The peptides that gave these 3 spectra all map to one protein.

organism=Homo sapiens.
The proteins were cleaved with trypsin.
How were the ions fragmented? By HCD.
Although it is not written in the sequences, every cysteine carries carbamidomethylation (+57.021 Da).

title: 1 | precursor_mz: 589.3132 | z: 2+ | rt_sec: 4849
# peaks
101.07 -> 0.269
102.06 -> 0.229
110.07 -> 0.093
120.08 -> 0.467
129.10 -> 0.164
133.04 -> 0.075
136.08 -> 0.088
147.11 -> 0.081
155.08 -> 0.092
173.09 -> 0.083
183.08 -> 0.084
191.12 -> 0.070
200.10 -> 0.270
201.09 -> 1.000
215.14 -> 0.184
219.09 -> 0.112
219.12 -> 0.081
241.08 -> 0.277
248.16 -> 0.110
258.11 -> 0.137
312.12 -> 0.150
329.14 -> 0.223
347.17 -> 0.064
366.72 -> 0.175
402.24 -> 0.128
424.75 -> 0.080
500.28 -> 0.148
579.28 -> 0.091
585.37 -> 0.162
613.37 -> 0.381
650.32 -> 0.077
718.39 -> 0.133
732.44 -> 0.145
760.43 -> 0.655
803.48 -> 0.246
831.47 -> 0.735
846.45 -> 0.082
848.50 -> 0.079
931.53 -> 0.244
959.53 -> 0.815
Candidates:
1. LTREIFAQEA (99%)
Annotated peaks:
101.07,imm Q
102.06,imm E
120.08,imm F
200.10,AQ internal
201.09,y2-H2O+
215.14,b2+
219.09,y2+
258.11,QE internal
329.14,y3-H2O+
347.17,FAQ internal
500.28,b4+
585.37,a5+
613.37,b5+
732.44,a6+
760.43,b6+
803.48,a7+
831.47,b7+
931.53,a8+
959.53,b8+

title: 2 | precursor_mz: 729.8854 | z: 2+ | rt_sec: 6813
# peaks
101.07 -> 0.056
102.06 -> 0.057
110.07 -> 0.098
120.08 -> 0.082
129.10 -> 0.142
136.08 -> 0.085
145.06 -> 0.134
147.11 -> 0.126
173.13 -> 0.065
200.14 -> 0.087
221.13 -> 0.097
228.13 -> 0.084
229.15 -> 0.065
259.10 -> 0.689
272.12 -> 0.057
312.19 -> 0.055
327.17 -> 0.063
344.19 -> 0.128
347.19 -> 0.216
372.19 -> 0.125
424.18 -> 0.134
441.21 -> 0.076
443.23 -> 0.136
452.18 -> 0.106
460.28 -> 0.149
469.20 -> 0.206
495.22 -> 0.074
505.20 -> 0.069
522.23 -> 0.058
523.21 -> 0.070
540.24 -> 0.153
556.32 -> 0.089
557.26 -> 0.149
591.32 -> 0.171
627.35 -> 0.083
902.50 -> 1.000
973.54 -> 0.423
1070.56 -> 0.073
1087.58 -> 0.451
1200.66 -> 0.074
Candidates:
1. SGNLNAPTIMIAEK (99%)
Annotated peaks:
102.06,imm E
129.10,y1-H2O+
145.06,b2+
147.11,y1+
200.14,NL-CO internal
228.13,NL internal
259.10,b3+
312.19,PTI internal
344.19,a4+
347.19,y3+
372.19,b4+
443.23,PTIM internal
460.28,y4+
469.20,b5-NH3+
540.24,b6-NH3+
556.32,PTIMI internal
557.26,b6+
591.32,y5+
627.35,PTIMIA internal
902.50,y8+
973.54,y9+
1070.56,y10-NH3+
1087.58,y10+
1200.66,y11+

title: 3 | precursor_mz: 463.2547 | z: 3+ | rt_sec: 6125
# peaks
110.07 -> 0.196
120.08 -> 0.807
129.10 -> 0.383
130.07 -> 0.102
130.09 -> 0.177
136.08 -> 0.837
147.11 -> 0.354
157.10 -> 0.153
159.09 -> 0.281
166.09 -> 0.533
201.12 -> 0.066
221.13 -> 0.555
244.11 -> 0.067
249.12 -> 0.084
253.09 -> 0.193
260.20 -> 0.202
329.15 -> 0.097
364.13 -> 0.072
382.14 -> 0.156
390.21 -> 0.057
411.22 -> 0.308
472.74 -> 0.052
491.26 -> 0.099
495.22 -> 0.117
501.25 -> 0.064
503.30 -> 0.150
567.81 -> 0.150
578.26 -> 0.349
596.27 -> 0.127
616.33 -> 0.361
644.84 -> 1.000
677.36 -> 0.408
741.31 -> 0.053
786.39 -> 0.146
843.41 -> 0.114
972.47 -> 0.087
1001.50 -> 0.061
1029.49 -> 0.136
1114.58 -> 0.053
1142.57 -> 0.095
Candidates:
1. VGPMRGTSVGWLK (99%)
Annotated peaks:
129.10,a2+
130.09,y1-NH3+
147.11,y1+
157.10,b2+
159.09,imm W
260.20,y2+
411.22,y11+++
503.30,y4+
567.81,y10++
616.33,y11++
644.84,y12++
786.39,b8+

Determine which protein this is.
Choline dehydrogenase, mitochondrial (CHDH, Q8NE62).

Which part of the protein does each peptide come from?
VGPMRGTSVGWLK (424-436), LTREIFAQEA (468-477), SGNLNAPTIMIAEK (553-566).

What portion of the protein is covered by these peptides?
Coverage = 37/594 residues = 6%.